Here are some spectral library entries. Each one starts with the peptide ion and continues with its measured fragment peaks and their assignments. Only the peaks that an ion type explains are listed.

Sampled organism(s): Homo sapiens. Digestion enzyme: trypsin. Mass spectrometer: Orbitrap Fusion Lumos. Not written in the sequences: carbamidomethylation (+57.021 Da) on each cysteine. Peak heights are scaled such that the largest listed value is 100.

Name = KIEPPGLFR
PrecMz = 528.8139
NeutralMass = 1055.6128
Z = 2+
101.108 5% a1 / 175.119 8% y1
195.113 4% int. PP / 214.191 3% a2
224.176 4% b2-H2O / 242.186 8% b2
243.136 3% int. IE / 343.238 4% a3
343.705 11% y6^2 / 353.219 8% b3-H2O
371.230 15% b3 / 520.301 6% precursor-NH3^2
589.348 13% y5 / 669.375 7% y6-NH3
686.401 100% y6 / 797.432 7% y7-H2O
798.423 5% y7-NH3 / 815.445 53% y7
928.530 26% y8
//
Confidence: 0.99

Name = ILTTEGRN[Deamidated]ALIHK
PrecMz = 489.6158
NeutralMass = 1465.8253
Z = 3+
110.072 43% imm(H) / 129.103 20% y1-H2O
130.087 18% y1-NH3 / 147.113 26% y1
199.182 77% a2 / 227.176 27% b2
266.163 14% y2-H2O / 284.174 35% y2
570.312 13% y10^2 / 581.388 18% y5
611.832 17% y11-H2O^2 / 620.841 100% y11^2
668.378 19% y12-H2O^2 / 677.385 23% y12^2
929.510 15% a9 / 930.506 15% a9+i
957.504 46% b9
//
Confidence: 0.95

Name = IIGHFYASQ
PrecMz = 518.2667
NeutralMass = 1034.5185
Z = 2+
120.081 46% imm(F) / 130.050 43% y1-NH3
147.077 100% y1 / 199.181 48% a2
216.098 12% y2-H2O / 217.083 31% y2-NH3
234.110 62% y2 / 342.157 14% int. GHF
393.264 14% a4 / 421.258 16% b4
540.332 12% a5 / 568.325 20% b5
731.392 19% b6 / 802.430 22% b7
809.365 14% y7 / 871.451 20% b8-H2O
//
Confidence: 0.99

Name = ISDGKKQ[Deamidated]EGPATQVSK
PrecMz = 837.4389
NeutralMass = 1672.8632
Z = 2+
129.102 72% y1-H2O / 216.134 33% y2-H2O
234.145 99% y2 / 333.217 44% y3
737.385 54% y14^2 / 764.393 31% b15^2
780.895 76% y15^2 / 787.432 57% y8
828.438 85% precursor-H2O^2 / 828.935 100% precursor-NH3^2
887.444 55% b8 / 916.477 47% y9
1028.497 37% y10-NH3 / 1045.516 67% y10
1173.610 69% y11
//
Confidence: 0.99

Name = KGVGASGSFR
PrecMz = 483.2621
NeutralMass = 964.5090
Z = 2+
101.108 4% a1 / 169.098 8% b2-NH3
175.120 12% y1 / 186.124 8% b2
257.198 9% a3 / 267.184 7% b3-H2O
268.164 5% b3-NH3 / 285.192 14% b3
474.257 8% precursor-H2O^2 / 474.753 19% precursor-NH3^2
475.253 20% precursor-NH3^2+i / 553.275 16% y5
624.312 17% y6 / 681.337 66% y7
780.404 28% y8 / 820.403 6% y9-NH3
837.427 100% y9
//
Confidence: 0.99